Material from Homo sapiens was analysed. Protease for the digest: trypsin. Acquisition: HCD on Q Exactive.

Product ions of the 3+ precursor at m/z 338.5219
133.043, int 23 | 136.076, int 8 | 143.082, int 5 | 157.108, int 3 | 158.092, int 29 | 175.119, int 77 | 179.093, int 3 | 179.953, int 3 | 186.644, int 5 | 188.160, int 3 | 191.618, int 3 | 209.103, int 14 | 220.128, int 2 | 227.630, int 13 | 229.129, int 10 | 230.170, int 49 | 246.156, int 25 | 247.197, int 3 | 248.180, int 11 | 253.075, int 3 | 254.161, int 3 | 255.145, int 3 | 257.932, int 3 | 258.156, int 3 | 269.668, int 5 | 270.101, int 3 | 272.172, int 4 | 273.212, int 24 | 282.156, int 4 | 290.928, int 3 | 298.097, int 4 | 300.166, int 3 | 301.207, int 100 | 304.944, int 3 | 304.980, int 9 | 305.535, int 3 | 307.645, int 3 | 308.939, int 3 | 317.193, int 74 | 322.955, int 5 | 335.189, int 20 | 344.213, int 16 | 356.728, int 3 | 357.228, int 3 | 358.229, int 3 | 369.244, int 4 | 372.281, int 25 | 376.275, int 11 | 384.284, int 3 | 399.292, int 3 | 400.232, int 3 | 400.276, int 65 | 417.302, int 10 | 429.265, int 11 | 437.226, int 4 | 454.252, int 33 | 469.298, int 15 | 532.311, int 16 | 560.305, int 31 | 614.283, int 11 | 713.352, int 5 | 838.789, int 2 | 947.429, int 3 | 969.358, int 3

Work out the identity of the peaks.
y1	175.12
y2	246.16
y3	317.19
y4	454.25
y4^2	227.63
y5	614.28
y5^2	307.65
y6	713.35
b1	301.21
b2	400.28
b3	560.31
y1-18	157.11
y1-17	158.09
y2-17	229.13
y3-17	300.17
y4-17	437.23
a1	273.21
a2	372.28
a3	532.31
int AA	143.08
int HA	209.10
int C[Carbamidomethyl]H-28	270.10
int C[Carbamidomethyl]H	298.10
C(cam) immonium	133.04
intact tag	230.17

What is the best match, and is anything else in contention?
[TMT6plex]-AVC[Carbamidomethyl]HAAR
Conf.: 99%